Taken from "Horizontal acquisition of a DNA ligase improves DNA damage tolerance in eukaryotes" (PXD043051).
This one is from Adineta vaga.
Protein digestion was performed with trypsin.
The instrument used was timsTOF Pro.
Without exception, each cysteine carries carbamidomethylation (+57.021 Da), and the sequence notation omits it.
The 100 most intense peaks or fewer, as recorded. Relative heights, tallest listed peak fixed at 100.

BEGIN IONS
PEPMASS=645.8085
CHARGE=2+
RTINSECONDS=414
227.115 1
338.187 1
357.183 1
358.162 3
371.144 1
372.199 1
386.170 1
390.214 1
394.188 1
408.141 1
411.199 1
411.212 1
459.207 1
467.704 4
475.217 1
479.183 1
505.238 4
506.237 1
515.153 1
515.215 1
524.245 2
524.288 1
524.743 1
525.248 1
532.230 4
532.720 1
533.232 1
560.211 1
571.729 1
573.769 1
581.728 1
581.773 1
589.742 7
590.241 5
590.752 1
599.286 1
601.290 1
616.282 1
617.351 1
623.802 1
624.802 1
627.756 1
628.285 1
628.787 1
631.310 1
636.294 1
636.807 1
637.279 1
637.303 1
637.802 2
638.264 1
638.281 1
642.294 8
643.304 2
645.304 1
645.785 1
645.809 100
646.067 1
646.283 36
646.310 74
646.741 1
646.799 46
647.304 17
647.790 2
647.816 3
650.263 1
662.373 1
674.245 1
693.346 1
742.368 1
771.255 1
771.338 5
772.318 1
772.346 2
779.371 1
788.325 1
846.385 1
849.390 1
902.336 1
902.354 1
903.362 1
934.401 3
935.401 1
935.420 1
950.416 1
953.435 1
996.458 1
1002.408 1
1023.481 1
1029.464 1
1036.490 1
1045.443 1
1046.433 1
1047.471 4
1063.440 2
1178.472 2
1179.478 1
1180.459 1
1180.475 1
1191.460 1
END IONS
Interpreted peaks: 338.187 is y2 +YR, 599.286 is y5 +SSS, 950.416 is y8 +SYT, 1047.471 is y9 +P, 524.245 is y9^2, 779.371 is b7, 953.435 is b9 +SS, 1029.464 is y9-H2O, 227.115 is b2-NH3, 411.199 is b4-NH3, 849.390 is b8-NH3, 935.420 is b9-H2O, 636.807 is precursor-H2O^2, 645.809 is precursor^2, 524.743 is y9^2 M+1, 525.248 is y9^2 M+2, 637.303 is precursor-H2O^2 M+1, 646.310 is precursor^2 M+1
Peptide call: SRPSYTSSSYR
Match probability: 0.90
Could also be: n/a
PTMs: none
Molecular formula: C54H83N17O20
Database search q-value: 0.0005
Order not shown by the fragments: S1-R2, S4-T6, Y10-R11